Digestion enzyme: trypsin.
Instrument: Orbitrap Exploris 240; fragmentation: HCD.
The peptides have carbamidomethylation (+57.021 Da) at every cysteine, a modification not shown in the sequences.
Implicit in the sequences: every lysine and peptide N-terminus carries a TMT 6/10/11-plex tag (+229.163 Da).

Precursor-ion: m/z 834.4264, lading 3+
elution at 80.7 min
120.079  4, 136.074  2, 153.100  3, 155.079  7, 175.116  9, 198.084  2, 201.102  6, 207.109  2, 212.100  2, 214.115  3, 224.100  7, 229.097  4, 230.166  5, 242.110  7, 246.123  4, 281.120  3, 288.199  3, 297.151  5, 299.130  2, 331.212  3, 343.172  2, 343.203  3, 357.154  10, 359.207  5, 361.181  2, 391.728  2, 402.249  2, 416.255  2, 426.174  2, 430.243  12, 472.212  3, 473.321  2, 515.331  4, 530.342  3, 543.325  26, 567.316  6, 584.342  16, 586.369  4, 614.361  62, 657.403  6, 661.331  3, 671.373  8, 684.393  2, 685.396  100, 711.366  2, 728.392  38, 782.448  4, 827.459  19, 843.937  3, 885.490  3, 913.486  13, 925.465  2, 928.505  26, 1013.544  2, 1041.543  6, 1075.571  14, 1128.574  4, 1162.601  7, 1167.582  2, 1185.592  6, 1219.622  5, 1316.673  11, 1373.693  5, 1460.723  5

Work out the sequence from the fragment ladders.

Given a precursor m/z of 834.4264 and a charge of 3+, the neutral mass equals 2500.257 Da.

Beginning at water plus a proton (19.018), read the y ions from the C-terminus:
y1 175.116: +156.098 = R
y2 288.199: +113.083 = L/I
y3 416.255: +128.056 = Q
y5 584.342: +168.087 = maybe A + P; order not shown
y6 671.373: +87.031 = S
y7 728.392: +57.019 = G
y8 827.459: +99.067 = V
y9 928.505: +101.046 = T
y10 1075.571: +147.066 = F
y11 1162.601: +87.030 = S
y12 1219.622: +57.021 = G
y13 1316.673: +97.051 = P
y14 1373.693: +57.020 = G
y15 1460.723: +87.030 = S
Whole peptide (MH+) minus the last y ion: 1040.54 = an unread stretch

The b series goes from the N-terminus, and its starting value is a proton (1.007):
b1 359.207: +358.200 = E with the terminal +229.16
b2 430.243: +71.036 = A
b3 543.325: +113.082 = L/I
b4 614.361: +71.036 = A
b5 685.396: +71.035 = A
b6 782.448: +97.052 = P
b7 913.486: +131.038 = M
b8 1041.543: +128.057 = Q
b9 1128.574: +87.031 = S
b10 1185.592: +57.018 = G

These singly charged ions give only part of the sequence: EALAAPMQSGPGSFTVGS<gap 168.087>QLR. L stands for leucine or isoleucine, which have the same mass.

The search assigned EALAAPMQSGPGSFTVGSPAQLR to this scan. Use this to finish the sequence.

168.087 = PA (calculated 168.090)
Its calculated mass is 2500.295 Da, and the precursor gives 2500.257.

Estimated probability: 99%
Fragment assignments: imm. F (120.079), int. GP (155.079), y1 (175.116), int. PM-CO (201.102), int. GPG (212.100), int. SGP-H2O (224.100), int. PM (229.097), cleaved tag (230.166), int. SGP (242.110), y2 (288.199), int. PAQ (297.151), int. SGPG (299.130), a1 (331.212), int. PMQ (357.154), b1 (359.207), a2 (402.249), y3 (416.255), b2 (430.243), a3 (515.331), b3 (543.325), y5-NH3 (567.316), y5 (584.342), a4 (586.369), b4 (614.361), a5 (657.403), y6 (671.373), b5 (685.396), y7-NH3 (711.366), y7 (728.392), b6 (782.448), y8 (827.459), a7 (885.490), b7 (913.486), y9 (928.505), a8 (1013.544), b8 (1041.543), y10 (1075.571), b9 (1128.574), y11 (1162.601), b10-H2O (1167.582), b10 (1185.592), y12 (1219.622), y13 (1316.673), y14 (1373.693), y15 (1460.723)